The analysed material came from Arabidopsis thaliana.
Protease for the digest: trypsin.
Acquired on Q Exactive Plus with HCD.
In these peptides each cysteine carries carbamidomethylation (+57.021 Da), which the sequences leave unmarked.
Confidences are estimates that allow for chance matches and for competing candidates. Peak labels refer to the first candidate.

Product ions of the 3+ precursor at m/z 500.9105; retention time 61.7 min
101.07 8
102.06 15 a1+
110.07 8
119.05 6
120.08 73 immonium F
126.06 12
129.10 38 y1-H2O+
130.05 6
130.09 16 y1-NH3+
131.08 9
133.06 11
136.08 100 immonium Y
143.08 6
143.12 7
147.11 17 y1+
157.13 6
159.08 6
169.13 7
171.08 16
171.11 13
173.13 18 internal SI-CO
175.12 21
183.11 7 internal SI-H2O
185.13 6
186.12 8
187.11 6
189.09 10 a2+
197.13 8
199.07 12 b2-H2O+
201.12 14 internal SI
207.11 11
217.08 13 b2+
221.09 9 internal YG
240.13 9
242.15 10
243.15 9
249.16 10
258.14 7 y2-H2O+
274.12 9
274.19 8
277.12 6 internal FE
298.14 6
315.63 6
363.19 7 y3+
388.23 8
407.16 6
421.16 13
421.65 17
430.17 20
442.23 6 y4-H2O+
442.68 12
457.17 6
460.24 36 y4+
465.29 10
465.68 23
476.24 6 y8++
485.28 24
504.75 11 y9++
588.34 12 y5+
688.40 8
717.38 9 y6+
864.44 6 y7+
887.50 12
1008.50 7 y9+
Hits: {"ESIYGSFEKPSEK": "high, 99%"}
Mods: none
Molecular formula: C67H101N15O24
Error: -3.1 ppm
Matched intensity: 53%
Bond coverage: 9 of 12
Precursor neutral mass: 1499.710 Da
Cleavage: one end was not made by the enzyme
Residues the ladder does not order: E1-S2, I3-Y4, S11-E12